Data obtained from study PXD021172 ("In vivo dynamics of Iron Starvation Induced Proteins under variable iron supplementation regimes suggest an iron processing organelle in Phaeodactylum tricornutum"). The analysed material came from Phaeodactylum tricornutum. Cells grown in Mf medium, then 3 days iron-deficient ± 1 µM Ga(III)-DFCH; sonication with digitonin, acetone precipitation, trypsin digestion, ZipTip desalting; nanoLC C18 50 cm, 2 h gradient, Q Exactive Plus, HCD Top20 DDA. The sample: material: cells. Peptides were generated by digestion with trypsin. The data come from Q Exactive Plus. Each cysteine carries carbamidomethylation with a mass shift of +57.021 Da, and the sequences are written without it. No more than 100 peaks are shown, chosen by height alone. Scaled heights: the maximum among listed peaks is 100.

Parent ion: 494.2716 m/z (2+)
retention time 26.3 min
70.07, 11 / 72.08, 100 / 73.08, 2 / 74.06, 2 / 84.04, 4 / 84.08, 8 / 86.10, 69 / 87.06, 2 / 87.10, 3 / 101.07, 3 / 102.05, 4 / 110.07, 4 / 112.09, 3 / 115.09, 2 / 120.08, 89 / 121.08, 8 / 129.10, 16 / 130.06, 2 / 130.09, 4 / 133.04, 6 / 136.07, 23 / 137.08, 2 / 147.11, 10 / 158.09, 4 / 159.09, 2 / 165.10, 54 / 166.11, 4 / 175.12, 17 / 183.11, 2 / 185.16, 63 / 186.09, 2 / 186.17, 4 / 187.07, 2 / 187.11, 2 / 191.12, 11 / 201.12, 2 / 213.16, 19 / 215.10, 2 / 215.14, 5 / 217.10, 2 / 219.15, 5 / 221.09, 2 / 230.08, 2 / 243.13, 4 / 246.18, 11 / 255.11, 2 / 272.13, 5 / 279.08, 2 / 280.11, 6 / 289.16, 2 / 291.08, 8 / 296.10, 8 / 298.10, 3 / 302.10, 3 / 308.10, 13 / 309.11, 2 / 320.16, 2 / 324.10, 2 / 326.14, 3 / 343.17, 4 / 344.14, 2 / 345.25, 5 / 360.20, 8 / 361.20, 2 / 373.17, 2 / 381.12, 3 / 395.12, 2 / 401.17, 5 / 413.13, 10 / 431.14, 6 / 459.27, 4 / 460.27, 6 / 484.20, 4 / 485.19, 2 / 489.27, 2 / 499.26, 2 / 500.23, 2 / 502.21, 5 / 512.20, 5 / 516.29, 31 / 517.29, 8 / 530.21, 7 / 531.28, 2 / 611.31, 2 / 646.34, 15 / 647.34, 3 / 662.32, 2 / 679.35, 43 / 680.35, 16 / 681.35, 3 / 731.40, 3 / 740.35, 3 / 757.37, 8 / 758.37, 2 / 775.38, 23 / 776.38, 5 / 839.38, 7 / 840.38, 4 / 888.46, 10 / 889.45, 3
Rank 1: VLEGEDVVK 0.99
Modified residues: none
Chemical formula: C43H74N10O16
Precursor error: +0.2 ppm
Bond coverage: 7 of 8
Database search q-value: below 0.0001
Source protein: Peptidylprolyl isomerase (PTTT1_LOCUS45590, A0A8J9X7X5)
Species: Phaeodactylum tricornutum
Neutral mass: 986.529 Da
Marked peaks: 72.08: imm V, 86.10: imm L/I, 185.16: a2, 775.38: y7, 213.16: b2, 129.10: y1-H2O, 646.34: y6, 246.18: y2, 888.46: y8, 147.11: y1, 757.37: y7-H2O, 84.08: imm K-NH3, 431.14: int EGED, 460.27: y4, 776.38: y7 isotope, 401.17: int GEDV, 345.25: y3, 186.17: a2 isotope, 102.05: imm E, 84.04: imm E-H2O, 130.09: y1-NH3, 302.10: int GED, 889.45: y8 isotope, 87.10: imm L/I isotope, 647.34: y6 isotope, 73.08: imm V isotope, 758.37: y7-H2O isotope, 344.14: int EDV
Likely also present: FCYGVANR (2+, m/z 493.73): 175.12: y1, 289.16: y2, 308.10: b2, 360.20: y3, 459.27: y4, 516.29: y5, 679.35: y6, 839.38: y7